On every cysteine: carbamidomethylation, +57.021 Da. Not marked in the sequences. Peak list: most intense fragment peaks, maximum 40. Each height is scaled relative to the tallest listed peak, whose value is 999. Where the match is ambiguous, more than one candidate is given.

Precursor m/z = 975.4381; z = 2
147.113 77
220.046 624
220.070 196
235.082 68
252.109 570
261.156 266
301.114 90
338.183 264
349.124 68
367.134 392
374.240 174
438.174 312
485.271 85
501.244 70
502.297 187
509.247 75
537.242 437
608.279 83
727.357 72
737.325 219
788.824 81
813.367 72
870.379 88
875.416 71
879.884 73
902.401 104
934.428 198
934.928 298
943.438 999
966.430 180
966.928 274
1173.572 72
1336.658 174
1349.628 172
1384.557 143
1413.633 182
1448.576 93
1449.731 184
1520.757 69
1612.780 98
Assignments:
147.113 y1 +K
261.156 y2 +N
374.240 y3 +L
502.297 y4 +Q
1413.633 y12
252.109 b2 +HN
367.134 b3 +D
438.174 b4 +A
537.242 b5 +V
608.279 b6 +A
737.325 b7 +E
1448.576 b13
788.824 b14²⁺ +Q
485.271 y4-NH3
1349.628 y12-CH4SO
235.082 b2-NH3
349.124 b3-H2O
509.247 a5
943.438 precursor-CH4SO²⁺
966.430 precursor-H2O²⁺
966.928 precursor-NH3²⁺
301.114 int NDA
Top candidate: HNDAVAEM(ox)AEQVDQLNK with a sodium ion in place of a proton (+21.982 Da) (unlocalised)
Certainty: probable
Measured neutral mass: 1948.862 Da

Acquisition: Taxon: Drosophila melanogaster. The sample: material: flight muscle. For digestion, trypsin was used. The instrument in this experiment was Q Exactive HF; ions were fragmented by HCD.